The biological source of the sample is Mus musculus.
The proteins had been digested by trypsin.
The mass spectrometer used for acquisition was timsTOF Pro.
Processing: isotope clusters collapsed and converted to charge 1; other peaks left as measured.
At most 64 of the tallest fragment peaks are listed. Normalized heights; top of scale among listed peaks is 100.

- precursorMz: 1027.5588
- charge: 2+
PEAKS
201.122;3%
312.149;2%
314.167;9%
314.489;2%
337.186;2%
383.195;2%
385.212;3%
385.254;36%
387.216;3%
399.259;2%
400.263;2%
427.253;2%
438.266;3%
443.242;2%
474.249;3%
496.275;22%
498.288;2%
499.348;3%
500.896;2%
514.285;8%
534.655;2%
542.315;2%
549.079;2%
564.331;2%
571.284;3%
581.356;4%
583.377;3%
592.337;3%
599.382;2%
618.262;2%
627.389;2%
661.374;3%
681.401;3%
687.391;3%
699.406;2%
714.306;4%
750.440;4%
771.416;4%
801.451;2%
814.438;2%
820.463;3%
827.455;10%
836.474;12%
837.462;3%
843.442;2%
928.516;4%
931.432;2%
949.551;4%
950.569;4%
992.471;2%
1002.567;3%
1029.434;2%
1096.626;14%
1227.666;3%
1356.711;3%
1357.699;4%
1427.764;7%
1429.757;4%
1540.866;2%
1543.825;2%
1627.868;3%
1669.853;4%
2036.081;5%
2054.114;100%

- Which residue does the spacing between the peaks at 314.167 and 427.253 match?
  The gap equals 113.086 and corresponds to leucine or isoleucine (L/I), which has a residue mass of 113.084.

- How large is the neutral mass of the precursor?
  2053.103 Da, calculated as (m/z − 1.00728) × 2.

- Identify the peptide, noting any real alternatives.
  1. AELISIAEMFLSNHIPLR (firm, 99%)

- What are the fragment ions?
  314.167  b(3)
385.254  y(3)
399.259  a(4)
427.253  b(4)
496.275  b(5)-18
514.285  b(5)
814.438  y(14)(2+)
827.455  b(8)
836.474  y(7)
949.551  y(8)
1096.626  y(9)
1227.666  y(10)
1356.711  y(11)
1427.764  y(12)
1627.868  y(14)
1669.853  b(15)
2054.114  parent

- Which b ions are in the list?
  b3, b4, b5, b8 and b15.

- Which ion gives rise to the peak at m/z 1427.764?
  The signal at m/z 1427.764 corresponds to y(12), namely the last 12 residues (AEMFLSNHIPLR), charge 1+.

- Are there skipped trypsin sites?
  No, none.

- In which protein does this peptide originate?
  UDP-glucose:glycoprotein glucosyltransferase 1 (Uggt1, Q6P5E4), residues 511 to 528.